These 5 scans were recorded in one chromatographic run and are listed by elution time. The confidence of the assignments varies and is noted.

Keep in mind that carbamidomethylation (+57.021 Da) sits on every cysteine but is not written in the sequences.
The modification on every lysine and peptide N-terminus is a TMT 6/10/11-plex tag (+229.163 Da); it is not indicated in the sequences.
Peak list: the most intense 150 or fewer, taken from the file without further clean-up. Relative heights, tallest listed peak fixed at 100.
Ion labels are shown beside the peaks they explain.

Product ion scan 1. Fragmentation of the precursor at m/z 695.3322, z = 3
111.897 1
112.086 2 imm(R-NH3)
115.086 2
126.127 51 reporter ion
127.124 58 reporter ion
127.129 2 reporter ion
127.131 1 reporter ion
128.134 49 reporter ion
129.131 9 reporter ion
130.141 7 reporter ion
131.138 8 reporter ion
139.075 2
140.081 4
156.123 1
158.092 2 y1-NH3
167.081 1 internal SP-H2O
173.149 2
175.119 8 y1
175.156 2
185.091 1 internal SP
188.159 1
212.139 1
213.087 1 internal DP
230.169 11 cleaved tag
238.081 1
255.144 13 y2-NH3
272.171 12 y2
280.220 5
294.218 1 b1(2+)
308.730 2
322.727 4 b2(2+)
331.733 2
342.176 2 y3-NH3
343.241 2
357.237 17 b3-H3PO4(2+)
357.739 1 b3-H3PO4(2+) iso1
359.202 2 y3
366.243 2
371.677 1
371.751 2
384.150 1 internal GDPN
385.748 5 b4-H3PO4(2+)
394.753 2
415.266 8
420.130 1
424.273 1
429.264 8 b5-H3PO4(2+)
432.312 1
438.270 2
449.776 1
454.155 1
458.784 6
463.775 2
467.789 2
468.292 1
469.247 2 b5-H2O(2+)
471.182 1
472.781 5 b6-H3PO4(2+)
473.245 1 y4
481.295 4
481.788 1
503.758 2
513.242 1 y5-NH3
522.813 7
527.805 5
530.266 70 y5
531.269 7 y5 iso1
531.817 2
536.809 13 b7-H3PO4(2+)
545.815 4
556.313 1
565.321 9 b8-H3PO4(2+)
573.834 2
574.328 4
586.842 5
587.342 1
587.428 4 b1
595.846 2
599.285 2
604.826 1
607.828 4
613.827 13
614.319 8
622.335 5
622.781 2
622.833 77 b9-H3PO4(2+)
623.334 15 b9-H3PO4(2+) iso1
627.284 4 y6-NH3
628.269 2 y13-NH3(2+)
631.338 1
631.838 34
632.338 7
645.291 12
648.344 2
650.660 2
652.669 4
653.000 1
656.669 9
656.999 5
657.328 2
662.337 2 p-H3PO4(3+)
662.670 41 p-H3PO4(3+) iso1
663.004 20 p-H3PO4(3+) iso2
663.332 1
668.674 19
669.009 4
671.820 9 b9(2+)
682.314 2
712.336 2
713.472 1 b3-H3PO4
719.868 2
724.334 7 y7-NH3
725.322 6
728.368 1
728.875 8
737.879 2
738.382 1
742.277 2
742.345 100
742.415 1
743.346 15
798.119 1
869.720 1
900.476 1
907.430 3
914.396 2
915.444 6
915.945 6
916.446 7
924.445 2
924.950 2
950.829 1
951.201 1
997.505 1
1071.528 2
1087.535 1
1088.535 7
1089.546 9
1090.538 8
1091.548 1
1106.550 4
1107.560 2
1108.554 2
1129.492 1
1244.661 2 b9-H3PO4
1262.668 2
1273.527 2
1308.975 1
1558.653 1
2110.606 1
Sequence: KGS(+79.97)GSSQGDPNGNSPR with an M+1 precursor
Estimated confidence: 35%
Alternatives: KGSGS(+79.97)SQGDPNGNSPR with an M+1 precursor, 10%; KGSGSS(+79.97)QGDPNGNSPR with an M+1 precursor, 10%
The doubt is over which residue is modified.

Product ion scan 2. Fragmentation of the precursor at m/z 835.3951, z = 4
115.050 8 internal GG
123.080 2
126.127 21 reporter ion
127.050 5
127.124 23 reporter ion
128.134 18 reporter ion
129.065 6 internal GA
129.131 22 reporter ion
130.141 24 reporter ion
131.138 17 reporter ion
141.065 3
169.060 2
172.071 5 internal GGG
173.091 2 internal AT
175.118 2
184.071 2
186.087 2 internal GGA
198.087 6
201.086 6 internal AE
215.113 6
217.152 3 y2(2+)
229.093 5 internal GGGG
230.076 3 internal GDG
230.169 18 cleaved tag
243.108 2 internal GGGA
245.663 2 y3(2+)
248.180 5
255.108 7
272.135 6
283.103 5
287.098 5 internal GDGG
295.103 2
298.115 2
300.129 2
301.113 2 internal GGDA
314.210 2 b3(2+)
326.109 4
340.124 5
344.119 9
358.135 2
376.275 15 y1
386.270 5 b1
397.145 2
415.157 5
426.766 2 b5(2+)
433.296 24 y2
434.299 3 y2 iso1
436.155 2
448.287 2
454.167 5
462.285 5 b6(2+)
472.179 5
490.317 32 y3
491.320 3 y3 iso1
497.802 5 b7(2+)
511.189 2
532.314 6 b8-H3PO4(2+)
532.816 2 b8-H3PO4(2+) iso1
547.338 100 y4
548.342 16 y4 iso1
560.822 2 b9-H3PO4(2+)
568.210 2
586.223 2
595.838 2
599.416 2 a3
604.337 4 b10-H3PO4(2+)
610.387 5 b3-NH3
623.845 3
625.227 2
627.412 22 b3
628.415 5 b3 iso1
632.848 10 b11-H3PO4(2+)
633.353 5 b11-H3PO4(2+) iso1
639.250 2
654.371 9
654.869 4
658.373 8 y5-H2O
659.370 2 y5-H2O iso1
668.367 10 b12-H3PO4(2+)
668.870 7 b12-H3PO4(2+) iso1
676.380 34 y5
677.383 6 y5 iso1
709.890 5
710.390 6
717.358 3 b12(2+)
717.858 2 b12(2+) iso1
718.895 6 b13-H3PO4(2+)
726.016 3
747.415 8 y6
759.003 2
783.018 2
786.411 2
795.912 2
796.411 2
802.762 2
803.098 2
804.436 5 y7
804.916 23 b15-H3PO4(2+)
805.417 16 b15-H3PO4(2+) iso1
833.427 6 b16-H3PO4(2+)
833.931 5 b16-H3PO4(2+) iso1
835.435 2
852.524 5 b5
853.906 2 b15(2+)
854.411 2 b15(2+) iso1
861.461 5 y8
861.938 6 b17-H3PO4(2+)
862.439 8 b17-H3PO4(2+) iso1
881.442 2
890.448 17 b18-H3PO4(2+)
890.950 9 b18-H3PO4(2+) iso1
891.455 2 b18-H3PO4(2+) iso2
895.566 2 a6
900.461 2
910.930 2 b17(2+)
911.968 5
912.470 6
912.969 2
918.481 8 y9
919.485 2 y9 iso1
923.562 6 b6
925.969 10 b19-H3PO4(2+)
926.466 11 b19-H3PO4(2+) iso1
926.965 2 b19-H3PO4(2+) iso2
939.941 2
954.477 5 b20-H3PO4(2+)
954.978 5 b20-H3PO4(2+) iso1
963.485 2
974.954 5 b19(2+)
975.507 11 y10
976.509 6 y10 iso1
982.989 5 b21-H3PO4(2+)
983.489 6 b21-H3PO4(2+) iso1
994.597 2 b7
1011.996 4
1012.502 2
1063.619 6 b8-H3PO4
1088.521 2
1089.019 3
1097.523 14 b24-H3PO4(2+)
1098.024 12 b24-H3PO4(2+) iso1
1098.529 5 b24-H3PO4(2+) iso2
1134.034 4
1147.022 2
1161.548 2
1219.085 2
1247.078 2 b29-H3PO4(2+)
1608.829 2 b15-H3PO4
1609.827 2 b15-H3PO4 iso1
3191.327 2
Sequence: RLQPQAAS(+79.97)GSGATGDGGGAGGGGDAGGGGAEGGGK with an M+1 precursor
Estimated confidence: 98%
Alternatives: -
Modifications: phosphorylation on S8
Backbone bonds with an ion: 19 of 34

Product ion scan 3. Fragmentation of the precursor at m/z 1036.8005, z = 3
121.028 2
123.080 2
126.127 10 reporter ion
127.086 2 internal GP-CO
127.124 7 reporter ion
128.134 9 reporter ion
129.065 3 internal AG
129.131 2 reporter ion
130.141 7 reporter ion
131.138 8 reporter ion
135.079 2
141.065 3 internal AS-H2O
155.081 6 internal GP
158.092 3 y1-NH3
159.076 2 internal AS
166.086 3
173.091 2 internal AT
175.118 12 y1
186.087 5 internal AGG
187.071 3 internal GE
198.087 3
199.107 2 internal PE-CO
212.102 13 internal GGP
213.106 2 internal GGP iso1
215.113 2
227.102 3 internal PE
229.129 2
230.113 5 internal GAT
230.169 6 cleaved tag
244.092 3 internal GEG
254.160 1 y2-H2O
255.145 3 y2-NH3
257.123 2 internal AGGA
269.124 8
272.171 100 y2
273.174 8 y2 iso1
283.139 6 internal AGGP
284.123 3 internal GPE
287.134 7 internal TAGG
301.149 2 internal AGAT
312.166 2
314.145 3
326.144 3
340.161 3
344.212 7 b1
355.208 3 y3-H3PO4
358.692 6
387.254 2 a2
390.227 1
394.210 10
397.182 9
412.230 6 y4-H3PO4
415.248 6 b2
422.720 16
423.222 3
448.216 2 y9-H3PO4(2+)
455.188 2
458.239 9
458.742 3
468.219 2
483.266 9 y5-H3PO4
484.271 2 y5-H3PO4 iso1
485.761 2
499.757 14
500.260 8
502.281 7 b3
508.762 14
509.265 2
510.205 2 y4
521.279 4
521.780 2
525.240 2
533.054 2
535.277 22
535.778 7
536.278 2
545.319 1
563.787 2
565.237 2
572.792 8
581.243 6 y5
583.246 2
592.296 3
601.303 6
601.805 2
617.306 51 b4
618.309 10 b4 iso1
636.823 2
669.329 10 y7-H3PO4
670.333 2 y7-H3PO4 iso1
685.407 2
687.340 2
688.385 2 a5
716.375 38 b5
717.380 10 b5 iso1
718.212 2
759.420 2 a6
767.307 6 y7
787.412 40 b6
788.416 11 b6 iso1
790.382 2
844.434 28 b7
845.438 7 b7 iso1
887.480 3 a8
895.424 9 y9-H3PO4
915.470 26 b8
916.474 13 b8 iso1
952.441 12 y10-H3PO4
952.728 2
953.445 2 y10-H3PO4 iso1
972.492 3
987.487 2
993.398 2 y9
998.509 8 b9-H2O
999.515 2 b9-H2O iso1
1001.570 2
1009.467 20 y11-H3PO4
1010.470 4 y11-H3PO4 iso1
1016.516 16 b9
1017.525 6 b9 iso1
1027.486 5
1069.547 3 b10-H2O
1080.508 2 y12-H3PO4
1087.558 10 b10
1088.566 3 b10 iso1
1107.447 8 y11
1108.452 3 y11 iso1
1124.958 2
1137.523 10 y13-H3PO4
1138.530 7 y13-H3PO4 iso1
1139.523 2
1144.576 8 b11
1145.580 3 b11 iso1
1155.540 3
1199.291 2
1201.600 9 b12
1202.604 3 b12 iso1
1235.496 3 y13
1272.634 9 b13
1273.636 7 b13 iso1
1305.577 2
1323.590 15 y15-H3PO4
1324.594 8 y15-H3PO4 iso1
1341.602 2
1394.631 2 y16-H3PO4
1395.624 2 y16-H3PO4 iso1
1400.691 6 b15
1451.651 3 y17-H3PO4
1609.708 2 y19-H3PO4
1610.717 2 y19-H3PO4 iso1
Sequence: NASDVAGATAGGAGAGTGAGEGAGGPEGEAGT(+79.97)PR with an M+1 precursor
Estimated confidence: 99%
Alternatives: -
Modifications: phosphorylation on T32
Backbone bonds with an ion: 22 of 33

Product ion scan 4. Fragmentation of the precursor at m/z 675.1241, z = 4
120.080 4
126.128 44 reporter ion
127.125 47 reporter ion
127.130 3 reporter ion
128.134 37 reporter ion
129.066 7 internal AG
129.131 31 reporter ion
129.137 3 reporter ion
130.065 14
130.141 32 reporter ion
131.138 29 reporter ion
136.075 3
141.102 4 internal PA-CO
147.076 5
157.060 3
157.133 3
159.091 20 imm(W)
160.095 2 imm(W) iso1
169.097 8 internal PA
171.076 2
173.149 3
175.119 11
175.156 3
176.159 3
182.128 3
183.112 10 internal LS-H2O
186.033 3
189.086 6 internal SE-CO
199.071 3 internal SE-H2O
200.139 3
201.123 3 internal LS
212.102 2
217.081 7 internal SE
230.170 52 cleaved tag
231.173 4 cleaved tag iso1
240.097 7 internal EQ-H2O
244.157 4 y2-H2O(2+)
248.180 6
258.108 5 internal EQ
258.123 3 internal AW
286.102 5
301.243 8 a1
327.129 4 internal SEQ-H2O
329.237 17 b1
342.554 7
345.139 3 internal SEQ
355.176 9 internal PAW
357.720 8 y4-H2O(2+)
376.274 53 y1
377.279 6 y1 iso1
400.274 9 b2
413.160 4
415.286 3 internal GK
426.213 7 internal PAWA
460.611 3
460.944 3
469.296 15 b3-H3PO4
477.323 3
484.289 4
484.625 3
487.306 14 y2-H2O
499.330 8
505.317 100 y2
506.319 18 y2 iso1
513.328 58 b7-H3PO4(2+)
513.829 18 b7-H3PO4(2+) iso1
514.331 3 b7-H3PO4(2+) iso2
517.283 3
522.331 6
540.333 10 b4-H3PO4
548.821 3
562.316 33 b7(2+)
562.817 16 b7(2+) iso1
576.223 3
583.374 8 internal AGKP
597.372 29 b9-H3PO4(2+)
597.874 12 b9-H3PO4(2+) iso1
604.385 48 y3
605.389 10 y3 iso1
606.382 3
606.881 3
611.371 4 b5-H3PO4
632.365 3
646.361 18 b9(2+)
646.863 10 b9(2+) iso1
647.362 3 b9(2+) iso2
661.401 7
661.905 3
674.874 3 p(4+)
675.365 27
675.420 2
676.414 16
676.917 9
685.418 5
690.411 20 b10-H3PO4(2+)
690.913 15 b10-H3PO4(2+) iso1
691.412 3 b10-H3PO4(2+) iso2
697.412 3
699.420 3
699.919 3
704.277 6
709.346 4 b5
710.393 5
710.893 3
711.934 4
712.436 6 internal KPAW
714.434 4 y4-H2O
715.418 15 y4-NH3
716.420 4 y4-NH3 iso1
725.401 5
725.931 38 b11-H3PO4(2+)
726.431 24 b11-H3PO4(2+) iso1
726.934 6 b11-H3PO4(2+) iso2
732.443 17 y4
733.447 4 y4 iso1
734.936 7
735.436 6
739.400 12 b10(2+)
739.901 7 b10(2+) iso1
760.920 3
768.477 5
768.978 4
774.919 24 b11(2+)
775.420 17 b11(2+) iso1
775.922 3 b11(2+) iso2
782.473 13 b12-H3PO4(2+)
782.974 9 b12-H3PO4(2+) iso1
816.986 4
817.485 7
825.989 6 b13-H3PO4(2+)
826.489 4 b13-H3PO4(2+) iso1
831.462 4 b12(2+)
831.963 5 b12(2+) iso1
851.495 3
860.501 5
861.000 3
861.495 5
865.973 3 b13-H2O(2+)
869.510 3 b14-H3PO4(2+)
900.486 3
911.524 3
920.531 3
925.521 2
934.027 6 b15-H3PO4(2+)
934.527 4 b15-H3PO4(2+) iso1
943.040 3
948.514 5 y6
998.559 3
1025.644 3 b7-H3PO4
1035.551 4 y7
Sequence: VAS(+79.97)AAGKPAWALSSEQVEK with an M+1 precursor
Estimated confidence: 99%
Alternatives: -
Modifications: phosphorylation on S3
Backbone bonds with an ion: 13 of 18

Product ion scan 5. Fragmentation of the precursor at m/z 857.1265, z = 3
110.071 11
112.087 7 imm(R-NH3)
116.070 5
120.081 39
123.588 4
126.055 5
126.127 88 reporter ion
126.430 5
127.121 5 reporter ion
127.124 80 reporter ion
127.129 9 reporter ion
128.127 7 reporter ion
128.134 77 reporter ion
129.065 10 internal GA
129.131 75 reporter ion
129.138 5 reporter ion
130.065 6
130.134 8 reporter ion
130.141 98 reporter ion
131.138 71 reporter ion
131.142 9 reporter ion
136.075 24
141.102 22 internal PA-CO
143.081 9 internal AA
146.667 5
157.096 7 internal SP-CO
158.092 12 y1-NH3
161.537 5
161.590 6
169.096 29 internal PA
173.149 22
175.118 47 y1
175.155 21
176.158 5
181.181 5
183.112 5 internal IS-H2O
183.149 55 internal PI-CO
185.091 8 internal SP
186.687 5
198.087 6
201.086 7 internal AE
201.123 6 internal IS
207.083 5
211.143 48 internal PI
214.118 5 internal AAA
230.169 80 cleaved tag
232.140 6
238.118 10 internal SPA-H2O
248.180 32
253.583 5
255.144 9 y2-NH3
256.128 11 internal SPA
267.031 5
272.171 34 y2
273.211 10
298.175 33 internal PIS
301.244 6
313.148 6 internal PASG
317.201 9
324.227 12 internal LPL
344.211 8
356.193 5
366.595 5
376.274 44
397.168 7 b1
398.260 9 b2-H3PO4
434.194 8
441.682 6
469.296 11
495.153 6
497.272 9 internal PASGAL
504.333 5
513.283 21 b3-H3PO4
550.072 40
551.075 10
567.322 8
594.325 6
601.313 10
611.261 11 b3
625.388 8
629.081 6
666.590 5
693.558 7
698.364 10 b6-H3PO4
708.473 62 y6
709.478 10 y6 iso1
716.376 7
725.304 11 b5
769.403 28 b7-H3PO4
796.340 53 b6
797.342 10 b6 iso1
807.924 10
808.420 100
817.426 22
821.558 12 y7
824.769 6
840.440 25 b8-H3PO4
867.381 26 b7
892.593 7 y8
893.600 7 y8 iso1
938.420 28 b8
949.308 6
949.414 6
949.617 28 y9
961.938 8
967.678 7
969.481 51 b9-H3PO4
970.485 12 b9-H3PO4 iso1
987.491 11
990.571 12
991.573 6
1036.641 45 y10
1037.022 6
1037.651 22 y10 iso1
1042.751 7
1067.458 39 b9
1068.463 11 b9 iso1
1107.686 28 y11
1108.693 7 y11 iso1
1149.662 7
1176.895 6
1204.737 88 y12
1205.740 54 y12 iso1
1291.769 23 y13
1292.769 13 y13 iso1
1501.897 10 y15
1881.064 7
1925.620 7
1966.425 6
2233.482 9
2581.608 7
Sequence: S(+79.97)VDGGAAAEPISPASGALPLLLPR with an M+1 precursor
Estimated confidence: 99%
Alternatives: -
Modifications: phosphorylation on S1
Backbone bonds with an ion: 17 of 23

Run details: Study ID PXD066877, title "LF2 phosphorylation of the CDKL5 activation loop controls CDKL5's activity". Taxon: Chlamydomonas reinhardtii. The study asks how the kinase CDKL5 (LF5) is activated by LF2 and how its loss changes cilia in Chlamydomonas. Purified flagella from wild type and lf5 mutant cells, along with CDKL5 mutant and rescued strains, were compared by TMT-labelled proteomics and phosphoproteomics. Each run holds a TMT mix of several strains. Recorded for this sample: method: TMT 6-plex, Q Exactive Plus. Protease for the digest: trypsin. Ions fragmented via HCD.